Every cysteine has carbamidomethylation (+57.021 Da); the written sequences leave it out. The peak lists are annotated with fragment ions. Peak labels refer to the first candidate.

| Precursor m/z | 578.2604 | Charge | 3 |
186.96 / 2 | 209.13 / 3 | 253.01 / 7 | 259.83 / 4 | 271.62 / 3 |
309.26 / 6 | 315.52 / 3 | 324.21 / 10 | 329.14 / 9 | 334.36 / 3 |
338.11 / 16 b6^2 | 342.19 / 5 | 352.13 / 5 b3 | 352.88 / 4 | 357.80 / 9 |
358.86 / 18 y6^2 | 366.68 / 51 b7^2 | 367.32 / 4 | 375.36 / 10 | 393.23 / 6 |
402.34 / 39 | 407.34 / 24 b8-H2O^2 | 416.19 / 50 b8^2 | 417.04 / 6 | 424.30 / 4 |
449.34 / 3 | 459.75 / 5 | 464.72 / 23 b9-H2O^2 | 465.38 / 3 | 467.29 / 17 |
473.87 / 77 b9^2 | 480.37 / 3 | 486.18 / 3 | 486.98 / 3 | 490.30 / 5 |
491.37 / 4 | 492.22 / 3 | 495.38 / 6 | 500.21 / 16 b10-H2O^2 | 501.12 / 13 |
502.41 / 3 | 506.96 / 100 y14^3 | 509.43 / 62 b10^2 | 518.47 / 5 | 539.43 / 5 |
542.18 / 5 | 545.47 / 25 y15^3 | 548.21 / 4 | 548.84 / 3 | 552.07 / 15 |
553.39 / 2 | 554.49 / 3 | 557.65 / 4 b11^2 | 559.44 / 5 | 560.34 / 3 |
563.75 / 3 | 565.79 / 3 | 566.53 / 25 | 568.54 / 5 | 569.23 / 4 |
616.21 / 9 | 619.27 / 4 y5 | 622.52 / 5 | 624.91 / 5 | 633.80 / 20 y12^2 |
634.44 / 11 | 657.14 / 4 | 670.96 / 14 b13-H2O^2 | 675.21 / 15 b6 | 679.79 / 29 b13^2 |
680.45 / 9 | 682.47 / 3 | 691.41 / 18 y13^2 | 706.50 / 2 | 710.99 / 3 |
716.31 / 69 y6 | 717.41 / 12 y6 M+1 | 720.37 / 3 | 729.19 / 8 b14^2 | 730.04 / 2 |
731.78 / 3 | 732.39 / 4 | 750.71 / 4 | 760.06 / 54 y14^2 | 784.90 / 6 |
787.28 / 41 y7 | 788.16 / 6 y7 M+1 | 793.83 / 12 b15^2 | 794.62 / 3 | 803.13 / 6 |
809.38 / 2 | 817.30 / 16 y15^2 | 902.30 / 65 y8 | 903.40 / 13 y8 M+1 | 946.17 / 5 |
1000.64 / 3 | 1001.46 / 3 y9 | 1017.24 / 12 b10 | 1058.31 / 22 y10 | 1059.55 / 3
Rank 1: VDHDAHGVDAPEDVEK [almost certain]
Modifications: none
Calculated monoisotopic mass: 1731.7700 Da

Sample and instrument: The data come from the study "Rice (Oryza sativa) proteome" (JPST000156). Taxon: Oryza sativa. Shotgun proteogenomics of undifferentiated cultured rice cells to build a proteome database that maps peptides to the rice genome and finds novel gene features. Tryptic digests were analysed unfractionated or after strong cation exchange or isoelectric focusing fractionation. Sample conditions: material: undifferentiated cultured cells; extract: tryptic digest; fraction: IEF fraction 1. The digestion used trypsin. The instrument in this experiment was LTQ Orbitrap. Fragment tolerance: 0.5 m/z.